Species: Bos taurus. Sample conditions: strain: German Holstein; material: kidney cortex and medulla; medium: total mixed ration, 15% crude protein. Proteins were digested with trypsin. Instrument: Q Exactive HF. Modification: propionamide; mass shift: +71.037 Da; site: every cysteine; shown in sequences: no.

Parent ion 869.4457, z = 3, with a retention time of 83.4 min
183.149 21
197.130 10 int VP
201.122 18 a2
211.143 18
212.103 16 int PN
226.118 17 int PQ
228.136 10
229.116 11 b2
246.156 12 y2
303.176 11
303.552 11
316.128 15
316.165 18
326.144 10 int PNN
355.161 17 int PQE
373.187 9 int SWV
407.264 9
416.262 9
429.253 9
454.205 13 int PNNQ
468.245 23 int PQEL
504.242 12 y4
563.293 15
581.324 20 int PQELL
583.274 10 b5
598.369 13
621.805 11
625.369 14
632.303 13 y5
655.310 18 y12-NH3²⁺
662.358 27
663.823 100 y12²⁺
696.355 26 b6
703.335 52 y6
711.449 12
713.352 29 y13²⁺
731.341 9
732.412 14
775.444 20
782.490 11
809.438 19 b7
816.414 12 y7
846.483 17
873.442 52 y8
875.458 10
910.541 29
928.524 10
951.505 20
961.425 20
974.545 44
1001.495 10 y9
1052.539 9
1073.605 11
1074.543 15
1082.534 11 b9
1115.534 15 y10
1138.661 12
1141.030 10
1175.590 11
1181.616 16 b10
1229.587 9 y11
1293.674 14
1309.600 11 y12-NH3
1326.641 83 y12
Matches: {"LDPQELLSWVVPNNQGIAQEEAR": 0.99}
Modifications: none; Molecular formula: C114H180N32O38; Calculated monoisotopic mass: 2605.3136 Da; Matched intensity: 57%; Protein match: Reticulocalbin-2 (RCN2, Q0VCQ9); Taxon: Bos taurus; Measured neutral mass: 2605.315 Da
Probably co-isolated: AFPLPVSYGQDVDAAVGAALVM[Oxidation]LQR (3+), giving y2 303.176, b3 316.165, y3 416.262, y4 563.293, b6 625.369, y6 775.444, y7 846.483, y9 974.545, y10 1073.605